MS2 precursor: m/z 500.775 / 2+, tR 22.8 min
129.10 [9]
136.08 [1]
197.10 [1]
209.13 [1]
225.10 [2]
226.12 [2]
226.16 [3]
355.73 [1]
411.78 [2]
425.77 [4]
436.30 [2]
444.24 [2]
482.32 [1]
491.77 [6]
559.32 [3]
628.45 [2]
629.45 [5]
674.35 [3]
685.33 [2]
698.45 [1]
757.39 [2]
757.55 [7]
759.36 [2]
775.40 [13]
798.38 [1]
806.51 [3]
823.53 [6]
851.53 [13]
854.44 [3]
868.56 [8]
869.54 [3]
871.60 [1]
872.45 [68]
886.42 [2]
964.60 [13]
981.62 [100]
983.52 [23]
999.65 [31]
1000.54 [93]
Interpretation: KPTDRPSSL (confidence 70%); else KPTDGREVV (confidence 25%)
Measured neutral mass: 999.535 Da
Matched peaks for the leading candidate: prec (1000.54), y8 (872.45), y7 (775.40), prec-H2O^2+ (491.77), y6 (674.35), y8-H2O (854.44), b2 (226.16), y5 (559.32), y7-H2O (757.39), b2-NH3 (209.13)

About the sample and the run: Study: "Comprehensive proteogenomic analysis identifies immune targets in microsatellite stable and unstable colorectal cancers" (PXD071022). Species of origin: Homo sapiens. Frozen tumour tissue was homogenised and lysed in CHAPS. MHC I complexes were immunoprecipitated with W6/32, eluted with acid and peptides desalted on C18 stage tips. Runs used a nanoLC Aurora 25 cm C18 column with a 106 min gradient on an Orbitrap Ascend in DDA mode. Sample details: material: primary tumor tissue (colon); clinical group: colorectal adenocarcinoma; extract: HLA class I peptides (W6/32 immunoprecipitation). The peptides were not produced by a protease digestion step. Instrument of acquisition: Orbitrap Ascend.